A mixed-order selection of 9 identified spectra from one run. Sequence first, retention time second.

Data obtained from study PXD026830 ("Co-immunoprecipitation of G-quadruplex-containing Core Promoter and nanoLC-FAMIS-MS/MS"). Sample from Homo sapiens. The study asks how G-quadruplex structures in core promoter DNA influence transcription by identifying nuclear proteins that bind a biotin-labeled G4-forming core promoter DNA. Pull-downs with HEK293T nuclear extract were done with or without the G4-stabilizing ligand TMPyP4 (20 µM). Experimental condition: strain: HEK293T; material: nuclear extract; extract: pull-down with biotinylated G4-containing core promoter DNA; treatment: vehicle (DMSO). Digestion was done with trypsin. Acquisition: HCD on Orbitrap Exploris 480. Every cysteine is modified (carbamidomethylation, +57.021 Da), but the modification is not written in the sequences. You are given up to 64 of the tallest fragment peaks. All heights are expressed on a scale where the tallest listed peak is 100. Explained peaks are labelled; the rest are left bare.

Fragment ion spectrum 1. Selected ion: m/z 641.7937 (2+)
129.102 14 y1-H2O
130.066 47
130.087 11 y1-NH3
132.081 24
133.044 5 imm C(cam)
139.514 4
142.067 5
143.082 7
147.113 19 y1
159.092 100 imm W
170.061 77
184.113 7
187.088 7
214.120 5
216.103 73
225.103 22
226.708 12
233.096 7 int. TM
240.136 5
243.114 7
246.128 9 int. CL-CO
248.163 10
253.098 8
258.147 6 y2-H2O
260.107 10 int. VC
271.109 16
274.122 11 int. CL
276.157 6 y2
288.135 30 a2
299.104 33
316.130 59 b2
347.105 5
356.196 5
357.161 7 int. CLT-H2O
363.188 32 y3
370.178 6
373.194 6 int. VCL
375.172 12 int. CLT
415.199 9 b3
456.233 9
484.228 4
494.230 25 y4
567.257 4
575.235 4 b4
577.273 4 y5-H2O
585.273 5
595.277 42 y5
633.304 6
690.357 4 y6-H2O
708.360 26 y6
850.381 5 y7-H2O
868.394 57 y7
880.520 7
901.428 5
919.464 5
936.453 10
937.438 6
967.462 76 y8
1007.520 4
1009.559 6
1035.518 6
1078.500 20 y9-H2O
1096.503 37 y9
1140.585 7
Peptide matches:
  WEVCLTMSEK (confidence 0.99)
RT (min): 91.9

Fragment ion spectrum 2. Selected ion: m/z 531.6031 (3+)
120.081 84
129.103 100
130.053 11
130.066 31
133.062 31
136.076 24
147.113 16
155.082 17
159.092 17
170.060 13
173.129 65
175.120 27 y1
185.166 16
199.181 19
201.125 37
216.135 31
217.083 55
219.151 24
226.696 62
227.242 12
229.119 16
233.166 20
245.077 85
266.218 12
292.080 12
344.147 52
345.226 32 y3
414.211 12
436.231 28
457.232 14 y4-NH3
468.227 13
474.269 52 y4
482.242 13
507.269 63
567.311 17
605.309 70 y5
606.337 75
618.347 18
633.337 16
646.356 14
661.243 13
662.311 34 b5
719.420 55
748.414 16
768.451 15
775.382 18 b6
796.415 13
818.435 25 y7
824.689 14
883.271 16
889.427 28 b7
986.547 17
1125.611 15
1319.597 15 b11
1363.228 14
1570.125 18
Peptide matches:
  KLMCEINVMEAVR (confidence 0.99)
RT (min): 78.8

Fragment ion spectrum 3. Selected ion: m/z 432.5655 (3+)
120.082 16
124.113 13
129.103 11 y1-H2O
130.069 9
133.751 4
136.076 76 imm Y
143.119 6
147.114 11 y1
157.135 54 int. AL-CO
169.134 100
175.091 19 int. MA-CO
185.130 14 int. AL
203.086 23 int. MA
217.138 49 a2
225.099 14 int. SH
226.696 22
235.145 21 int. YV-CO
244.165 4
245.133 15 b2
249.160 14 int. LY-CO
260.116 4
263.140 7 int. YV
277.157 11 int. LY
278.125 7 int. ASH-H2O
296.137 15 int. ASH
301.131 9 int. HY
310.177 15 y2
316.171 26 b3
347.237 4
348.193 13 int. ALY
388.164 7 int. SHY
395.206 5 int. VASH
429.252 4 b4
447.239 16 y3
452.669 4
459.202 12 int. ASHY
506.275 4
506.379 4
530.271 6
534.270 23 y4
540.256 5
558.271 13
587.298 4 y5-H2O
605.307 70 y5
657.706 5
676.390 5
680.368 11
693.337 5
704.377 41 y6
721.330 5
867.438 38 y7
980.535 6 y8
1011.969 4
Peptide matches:
  LMALYVASHYK (confidence 0.99)
RT (min): 63.8

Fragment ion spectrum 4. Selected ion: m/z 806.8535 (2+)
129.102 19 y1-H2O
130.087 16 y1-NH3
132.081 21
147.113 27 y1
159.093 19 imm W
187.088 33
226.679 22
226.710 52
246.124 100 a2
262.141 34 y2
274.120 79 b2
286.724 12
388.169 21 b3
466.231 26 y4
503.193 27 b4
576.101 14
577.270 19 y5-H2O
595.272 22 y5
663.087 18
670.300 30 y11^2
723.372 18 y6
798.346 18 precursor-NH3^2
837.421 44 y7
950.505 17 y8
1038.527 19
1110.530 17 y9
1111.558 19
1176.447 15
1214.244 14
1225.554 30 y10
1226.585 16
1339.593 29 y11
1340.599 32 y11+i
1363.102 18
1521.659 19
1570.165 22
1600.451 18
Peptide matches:
  SWNDCLNKEGFDK (confidence 0.99)
RT (min): 60.2

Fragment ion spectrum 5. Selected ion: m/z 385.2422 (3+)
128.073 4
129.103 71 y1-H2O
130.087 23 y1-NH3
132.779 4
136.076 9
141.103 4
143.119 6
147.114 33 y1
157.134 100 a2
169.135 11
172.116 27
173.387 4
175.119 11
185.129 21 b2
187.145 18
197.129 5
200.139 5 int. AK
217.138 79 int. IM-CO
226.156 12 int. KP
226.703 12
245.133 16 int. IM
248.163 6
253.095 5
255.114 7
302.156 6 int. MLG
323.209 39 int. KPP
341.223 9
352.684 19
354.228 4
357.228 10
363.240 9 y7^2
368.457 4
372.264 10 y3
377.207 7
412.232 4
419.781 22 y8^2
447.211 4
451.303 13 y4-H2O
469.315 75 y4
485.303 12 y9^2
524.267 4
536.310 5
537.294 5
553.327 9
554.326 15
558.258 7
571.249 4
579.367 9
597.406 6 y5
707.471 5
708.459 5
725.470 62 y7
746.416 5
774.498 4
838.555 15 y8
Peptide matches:
  AIMLGAKPPKK (confidence 0.99)
RT (min): 12.0

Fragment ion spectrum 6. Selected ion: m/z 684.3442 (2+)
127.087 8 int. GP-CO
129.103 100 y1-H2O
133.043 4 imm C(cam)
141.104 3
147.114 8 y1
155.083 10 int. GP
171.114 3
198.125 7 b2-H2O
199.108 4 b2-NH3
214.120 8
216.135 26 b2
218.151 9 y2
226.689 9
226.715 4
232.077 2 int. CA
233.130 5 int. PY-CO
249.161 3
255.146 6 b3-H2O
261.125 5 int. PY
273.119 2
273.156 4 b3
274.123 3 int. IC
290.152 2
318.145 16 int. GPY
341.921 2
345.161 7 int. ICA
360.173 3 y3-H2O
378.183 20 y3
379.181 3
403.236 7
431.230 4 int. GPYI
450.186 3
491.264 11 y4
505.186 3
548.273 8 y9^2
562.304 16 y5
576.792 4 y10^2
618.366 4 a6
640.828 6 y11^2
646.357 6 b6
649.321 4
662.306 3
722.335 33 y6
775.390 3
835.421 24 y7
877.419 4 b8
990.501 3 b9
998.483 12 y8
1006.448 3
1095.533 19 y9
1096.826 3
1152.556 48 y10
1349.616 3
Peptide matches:
  SKGPYICALCAK (confidence 0.99)
RT (min): 33.6

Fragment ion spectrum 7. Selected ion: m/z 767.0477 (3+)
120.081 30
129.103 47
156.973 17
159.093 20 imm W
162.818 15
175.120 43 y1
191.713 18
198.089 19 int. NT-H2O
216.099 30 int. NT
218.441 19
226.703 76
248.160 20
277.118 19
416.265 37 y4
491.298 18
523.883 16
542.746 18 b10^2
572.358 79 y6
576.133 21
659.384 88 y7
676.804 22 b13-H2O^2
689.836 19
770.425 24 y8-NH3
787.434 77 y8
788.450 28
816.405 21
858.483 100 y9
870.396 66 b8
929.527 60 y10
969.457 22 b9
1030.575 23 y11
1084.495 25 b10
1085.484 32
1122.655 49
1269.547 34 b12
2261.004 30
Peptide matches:
  SWMHTAGVVDANTAAQSGVGLAR (confidence 0.99)
RT (min): 82.5

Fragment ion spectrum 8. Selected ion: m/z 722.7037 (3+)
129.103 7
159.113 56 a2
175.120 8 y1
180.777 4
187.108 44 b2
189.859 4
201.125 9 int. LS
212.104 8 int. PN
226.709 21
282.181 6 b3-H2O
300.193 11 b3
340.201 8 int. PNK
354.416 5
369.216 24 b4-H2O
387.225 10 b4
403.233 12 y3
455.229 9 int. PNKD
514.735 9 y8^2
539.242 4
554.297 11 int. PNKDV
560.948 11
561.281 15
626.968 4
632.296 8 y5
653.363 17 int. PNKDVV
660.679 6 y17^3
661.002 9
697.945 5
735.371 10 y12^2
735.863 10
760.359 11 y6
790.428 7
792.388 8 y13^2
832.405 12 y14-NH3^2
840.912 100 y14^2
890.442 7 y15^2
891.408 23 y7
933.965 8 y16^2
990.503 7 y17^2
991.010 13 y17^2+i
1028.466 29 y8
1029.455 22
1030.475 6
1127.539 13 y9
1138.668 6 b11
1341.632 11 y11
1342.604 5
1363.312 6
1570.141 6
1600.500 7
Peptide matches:
  SVLSVPNKDVVHMQNDVER (confidence 0.99)
RT (min): 59.5

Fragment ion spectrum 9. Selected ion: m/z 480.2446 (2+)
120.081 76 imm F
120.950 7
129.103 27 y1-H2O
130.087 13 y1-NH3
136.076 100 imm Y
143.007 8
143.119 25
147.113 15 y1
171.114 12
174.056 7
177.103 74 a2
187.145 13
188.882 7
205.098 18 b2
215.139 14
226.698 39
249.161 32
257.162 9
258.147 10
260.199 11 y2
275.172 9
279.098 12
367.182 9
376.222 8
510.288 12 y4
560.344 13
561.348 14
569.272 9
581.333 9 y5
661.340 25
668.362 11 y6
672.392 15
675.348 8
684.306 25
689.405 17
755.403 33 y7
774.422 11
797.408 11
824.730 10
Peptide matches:
  GFSSASYLK (confidence 0.99)
RT (min): 42.2